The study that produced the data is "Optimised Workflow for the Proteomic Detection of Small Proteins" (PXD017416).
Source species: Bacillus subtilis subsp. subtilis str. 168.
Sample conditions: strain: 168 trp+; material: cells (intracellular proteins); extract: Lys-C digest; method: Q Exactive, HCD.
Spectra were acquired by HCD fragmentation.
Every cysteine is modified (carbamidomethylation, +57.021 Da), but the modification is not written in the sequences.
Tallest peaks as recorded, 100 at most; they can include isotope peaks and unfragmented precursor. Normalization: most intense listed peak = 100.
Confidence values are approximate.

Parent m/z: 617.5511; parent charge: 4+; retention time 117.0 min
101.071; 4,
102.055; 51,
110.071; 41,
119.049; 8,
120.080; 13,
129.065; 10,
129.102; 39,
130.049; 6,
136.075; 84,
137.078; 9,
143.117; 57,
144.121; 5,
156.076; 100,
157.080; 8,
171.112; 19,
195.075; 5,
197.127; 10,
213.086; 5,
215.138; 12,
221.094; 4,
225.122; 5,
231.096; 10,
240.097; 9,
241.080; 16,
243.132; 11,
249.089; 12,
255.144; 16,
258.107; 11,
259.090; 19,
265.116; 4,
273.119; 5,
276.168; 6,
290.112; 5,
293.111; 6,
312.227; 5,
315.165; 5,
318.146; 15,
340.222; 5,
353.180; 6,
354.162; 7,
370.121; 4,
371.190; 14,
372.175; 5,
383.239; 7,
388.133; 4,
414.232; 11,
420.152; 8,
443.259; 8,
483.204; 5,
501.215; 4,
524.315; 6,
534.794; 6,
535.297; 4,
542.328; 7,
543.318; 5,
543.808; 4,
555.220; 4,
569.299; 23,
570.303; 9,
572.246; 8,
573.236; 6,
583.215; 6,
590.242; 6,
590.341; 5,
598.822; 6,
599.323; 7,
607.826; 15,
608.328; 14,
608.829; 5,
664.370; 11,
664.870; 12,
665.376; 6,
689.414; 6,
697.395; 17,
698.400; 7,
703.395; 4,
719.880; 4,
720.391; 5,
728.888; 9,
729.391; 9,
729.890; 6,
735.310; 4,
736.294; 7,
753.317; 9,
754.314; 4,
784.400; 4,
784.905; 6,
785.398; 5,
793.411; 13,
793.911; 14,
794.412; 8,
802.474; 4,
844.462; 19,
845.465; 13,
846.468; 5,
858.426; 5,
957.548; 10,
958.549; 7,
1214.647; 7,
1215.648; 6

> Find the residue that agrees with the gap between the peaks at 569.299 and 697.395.
Measured gap 128.096 versus residue mass 128.095: a match to lysine (K).

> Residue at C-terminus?
It is histidine (H).

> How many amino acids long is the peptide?
21 residues.

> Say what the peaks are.
y1 +H	156.076
y2 +V	255.144
y3 +K	383.239
y5 +GE	569.299
y6 +K	697.395
y7 +F	844.462
y8 +L	957.548
y10 +EQ	1214.647
y10(2+)	607.826
y11(2+) +I	664.370
y12(2+) +E	728.888
y13(2+) +E	793.411
b2 +GI	171.112
b3 +M(+15.99)	318.146
b7	753.317
y9-NH3(2+)	534.794
y10-H2O(2+)	598.822
y12-H2O(2+)	719.880
y13-H2O(2+)	784.400
y13-NH3(2+)	784.905
b6-H2O	572.246
b6-NH3	573.236
b7-H2O	735.310
b7-NH3	736.294
a2	143.117
int EI-CO	215.138
int M(+15.99)T-CO	221.094
int EI-H2O	225.122
int EE-CO	231.096
int EQ-H2O	240.097
int EE-H2O	241.080
int EI	243.132
int M(+15.99)T	249.089
int EQ	258.107
int EE	259.090
int YE-CO	265.116
int TGN	273.119
int FK	276.168
int YE	293.111
int KGE	315.165
int IEQ-H2O	353.180
int EEI-H2O	354.162
int EEE-H2O	370.121
int IEQ	371.190
int EEI	372.175
int EEE	388.133
int GEKV	414.232
int M(+15.99)TGN	420.152
int KGEK	443.259
int EEEI	501.215
imm. Q	101.071
imm. E	102.055
imm. H	110.071
imm. F	120.080
imm. Y	136.075
imm. Y isotope	137.078
a2 isotope	144.121
y1 isotope	157.080
y9-NH3(2+) isotope	535.297
y5 isotope	570.303
y10-H2O(2+) isotope	599.323
y10(2+) isotope	608.328
y10(2+) 2nd isotope	608.829
y11(2+) isotope	664.870
y11(2+) 2nd isotope	665.376
y6 isotope	698.400
y12(2+) isotope	729.391
y12(2+) 2nd isotope	729.890
b7 isotope	754.314
y13(2+) isotope	793.911
y13(2+) 2nd isotope	794.412
y7 isotope	845.465
y7 2nd isotope	846.468
y8 isotope	958.549
y10 isotope	1215.648

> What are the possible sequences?
GIM(+15.99)TGNYEEEIEQLFKGEKVH (high)

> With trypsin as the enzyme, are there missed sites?
Number missed: 2, directly after K16 and K19.

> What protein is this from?
Methylthioribose-1-phosphate isomerase (mtnA, O31662), residues 333 to 353.

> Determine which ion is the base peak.
Peak m/z 156.076 -> y1: the last residue (H), charge 1+.